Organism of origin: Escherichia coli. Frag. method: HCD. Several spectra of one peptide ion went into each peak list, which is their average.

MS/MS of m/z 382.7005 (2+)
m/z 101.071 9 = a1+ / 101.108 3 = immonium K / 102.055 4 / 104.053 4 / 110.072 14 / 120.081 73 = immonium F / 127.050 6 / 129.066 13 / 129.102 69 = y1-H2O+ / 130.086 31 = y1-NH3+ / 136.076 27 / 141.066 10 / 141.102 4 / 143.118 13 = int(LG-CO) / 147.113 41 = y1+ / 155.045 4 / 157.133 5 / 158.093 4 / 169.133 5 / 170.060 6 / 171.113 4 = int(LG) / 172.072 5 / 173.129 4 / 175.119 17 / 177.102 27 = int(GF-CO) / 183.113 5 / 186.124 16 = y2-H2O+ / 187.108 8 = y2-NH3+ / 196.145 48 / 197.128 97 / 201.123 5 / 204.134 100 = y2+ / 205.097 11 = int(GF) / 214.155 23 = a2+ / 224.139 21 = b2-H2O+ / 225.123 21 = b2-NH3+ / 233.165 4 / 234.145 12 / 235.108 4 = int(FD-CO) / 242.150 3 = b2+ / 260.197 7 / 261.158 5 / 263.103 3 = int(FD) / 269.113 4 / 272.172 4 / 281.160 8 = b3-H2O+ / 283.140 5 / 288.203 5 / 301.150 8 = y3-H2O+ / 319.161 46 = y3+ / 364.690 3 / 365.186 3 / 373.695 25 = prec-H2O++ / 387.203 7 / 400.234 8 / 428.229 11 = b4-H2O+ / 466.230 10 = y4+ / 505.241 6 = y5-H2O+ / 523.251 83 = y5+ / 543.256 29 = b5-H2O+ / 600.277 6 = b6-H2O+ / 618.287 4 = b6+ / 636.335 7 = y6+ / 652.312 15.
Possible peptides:
#1 QLGFDGK	firm, 99%
Chemical formula: C34H53N9O11
Calculated mass: 763.3865 Da
Cleavages seen: 6 of 6
From protein: Citrate lyase subunit beta (citE, P0A9I1)
Species: Escherichia coli